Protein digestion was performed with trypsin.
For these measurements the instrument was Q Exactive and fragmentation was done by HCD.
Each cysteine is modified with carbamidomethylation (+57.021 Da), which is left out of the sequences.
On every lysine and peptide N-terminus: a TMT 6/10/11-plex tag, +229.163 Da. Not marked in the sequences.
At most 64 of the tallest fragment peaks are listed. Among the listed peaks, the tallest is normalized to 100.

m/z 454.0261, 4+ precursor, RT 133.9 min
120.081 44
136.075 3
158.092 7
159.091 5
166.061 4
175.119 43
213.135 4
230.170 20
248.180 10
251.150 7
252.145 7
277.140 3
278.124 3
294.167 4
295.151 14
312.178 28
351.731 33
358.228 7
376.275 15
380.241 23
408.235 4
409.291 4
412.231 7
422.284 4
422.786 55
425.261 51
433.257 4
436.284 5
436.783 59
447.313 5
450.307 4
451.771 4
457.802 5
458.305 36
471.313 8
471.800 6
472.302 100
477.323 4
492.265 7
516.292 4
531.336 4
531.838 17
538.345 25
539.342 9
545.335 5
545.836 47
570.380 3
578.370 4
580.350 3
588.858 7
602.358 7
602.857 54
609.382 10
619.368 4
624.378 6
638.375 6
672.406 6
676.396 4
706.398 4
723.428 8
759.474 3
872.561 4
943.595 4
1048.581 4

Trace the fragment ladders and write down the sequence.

Precursor: m/z 454.0261; charge: 4+; neutral mass: 1812.075 Da.

Stepping through the y ions from the C-terminus, beginning from water plus a proton (19.018):
y1 175.119: +156.101 = R
y2 312.178: +137.059 = H
y3 425.261: +113.083 = L/I
y4 538.345: +113.084 = L/I
y5 609.382: +71.037 = A
y6 723.428: +114.046 = N
How far from the last y ion to MH+? 1089.65 = an unassigned stretch

b ions read from the N-terminal end; the starting point is a proton (1.007):
b ion 759.474: +758.467 = an unassigned stretch
b ion 872.561: +113.087 = L/I
b ion 943.595: +71.034 = A

Between the cleavages of b 943.595 and y 723.428, by the precursor mass: 147.07 = F

From these steps alone: [758.467 Da]LAFNALLHR. Any L could be I.

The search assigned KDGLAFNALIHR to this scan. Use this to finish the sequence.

The gap of 758.467 is (tmt)-K(tmt)DG, calculated 758.469.
Total: 1812.078 Da calculated, 1812.075 Da from the precursor.

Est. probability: 99%
Ions assigned:
- 175.12: y1
- 312.18: y2
- 425.26: y3
- 213.14: y3(2+)
- 538.35: y4
- 609.38: y5
- 723.43: y6
- 351.73: b2(2+)
- 759.47: b3
- 380.24: b3(2+)
- 872.56: b4
- 436.78: b4(2+)
- 943.60: b5
- 472.30: b5(2+)
- 545.84: b6(2+)
- 602.86: b7(2+)
- 638.38: b8(2+)
- 158.09: y1-17
- 294.17: y2-18
- 295.15: y2-17
- 408.24: y3-17
- 706.40: y6-17
- 251.15: internal IH
- 120.08: F immonium
- 230.17: whole tag